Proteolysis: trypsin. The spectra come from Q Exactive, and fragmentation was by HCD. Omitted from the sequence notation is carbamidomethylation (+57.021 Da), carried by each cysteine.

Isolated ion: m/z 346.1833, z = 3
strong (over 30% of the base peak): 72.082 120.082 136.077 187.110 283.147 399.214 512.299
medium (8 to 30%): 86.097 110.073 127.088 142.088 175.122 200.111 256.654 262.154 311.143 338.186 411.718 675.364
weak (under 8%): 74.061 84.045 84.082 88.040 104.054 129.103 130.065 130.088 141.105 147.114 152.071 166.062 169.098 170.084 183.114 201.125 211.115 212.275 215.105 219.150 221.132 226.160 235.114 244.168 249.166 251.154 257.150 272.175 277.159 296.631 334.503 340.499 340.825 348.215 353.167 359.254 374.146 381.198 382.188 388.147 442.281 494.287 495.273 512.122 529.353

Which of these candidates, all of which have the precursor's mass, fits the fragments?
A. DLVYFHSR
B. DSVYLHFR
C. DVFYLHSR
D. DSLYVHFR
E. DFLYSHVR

Candidate C.

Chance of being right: 0.99
Matched peaks:
175.122 y1
262.154 y2
399.214 y3
200.111 y3^2+
512.299 y4
256.654 y4^2+
675.364 y5
338.186 y5^2+
411.718 y6^2+
215.105 b2
382.188 y3-NH3
494.287 y4-H2O
495.273 y4-NH3
88.040 a1
187.110 a2
251.154 int LH
277.159 int YL
283.147 int FY-CO
311.143 int FY
72.082 immonium V
86.097 immonium L/I
110.073 immonium H
120.082 immonium F
136.077 immonium Y